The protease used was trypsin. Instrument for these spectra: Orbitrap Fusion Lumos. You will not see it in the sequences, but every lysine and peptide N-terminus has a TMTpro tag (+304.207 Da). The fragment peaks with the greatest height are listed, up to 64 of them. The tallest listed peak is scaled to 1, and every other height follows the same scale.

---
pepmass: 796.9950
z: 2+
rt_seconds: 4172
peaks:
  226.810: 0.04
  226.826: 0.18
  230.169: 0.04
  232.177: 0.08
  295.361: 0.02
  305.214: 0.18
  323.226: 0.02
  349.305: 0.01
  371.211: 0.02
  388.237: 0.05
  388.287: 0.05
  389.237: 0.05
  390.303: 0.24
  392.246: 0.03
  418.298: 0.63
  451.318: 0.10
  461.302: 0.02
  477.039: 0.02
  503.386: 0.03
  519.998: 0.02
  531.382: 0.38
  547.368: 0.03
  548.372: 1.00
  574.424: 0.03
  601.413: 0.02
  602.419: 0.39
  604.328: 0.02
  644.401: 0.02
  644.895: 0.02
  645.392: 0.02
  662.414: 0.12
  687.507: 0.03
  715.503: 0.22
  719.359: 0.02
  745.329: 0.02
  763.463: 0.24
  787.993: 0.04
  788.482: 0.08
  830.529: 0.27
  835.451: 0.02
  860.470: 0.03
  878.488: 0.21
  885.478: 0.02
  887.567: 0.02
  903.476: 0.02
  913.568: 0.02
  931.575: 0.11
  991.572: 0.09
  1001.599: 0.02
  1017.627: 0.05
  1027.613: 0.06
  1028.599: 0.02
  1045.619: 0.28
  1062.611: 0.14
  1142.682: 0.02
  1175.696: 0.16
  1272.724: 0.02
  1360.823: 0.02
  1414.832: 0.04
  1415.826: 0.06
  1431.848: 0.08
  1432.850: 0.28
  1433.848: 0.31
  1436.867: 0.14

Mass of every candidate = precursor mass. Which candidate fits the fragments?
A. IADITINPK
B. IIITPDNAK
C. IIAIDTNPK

IIAIDTNPK, candidate C. Per candidate, the matched b and y ions number 8 for A, 6 for B and 16 for C.

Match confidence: 99%
Fragment annotation: y2 at 548.372, b1 at 418.298, b3 at 602.419, b2 at 531.382, b7 at 1045.619, b5 at 830.529, y4 at 763.463, a1 at 390.303, b4 at 715.503, y5 at 878.488, whole tag at 305.214, y8 at 1175.696, y7 at 1062.611, y3 at 662.414, b6 at 931.575, y1 at 451.318, y6 at 991.572, precursor-NH3²⁺ at 788.482, b7-H2O at 1027.613, a7 at 1017.627, precursor-H2O²⁺ at 787.993, a4 at 687.507, y5-H2O at 860.470, a2 at 503.386, a3 at 574.424, b6-H2O at 913.568, y3-NH3 at 645.392, b8 at 1142.682, y3-H2O at 644.401, b7-NH3 at 1028.599